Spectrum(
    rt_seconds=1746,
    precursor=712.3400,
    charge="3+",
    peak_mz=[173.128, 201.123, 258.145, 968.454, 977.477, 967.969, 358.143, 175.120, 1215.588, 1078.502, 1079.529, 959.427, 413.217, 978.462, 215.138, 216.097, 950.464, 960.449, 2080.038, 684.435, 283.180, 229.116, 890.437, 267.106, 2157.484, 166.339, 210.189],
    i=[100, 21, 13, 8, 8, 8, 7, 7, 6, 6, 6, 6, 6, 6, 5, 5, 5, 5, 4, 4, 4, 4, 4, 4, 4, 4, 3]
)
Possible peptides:
1. SIGASIDFEHTSVTYNHEK (90%)
Elemental formula: C93H139N25O33
Mass error: +0.7 ppm
Matched intensity: 68%
Bond coverage: 7 of 18
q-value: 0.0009
From protein: SUN domain-containing protein 5 (SUN5, Q8TC36)
Position in protein: 203-221
Taxon: Homo sapiens
Order not fixed by the main ion series: S1-I2, A4-E9, V13-N16, H17-K19
Labelled peaks:
a2	173.128
b2	201.123
internal-GAS	216.097
b3	258.145
y3	413.217
y7	890.437
y17-17^2	959.427
y8-17	960.449
y8	977.477
y9	1078.502
y10	1215.588

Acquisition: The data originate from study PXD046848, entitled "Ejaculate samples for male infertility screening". The sample derives from Homo sapiens. Experimental condition: material: spermatozoa; clinical group: healthy normozoospermic fertile. Protease for the digest: trypsin. Instrument = Q Exactive HF.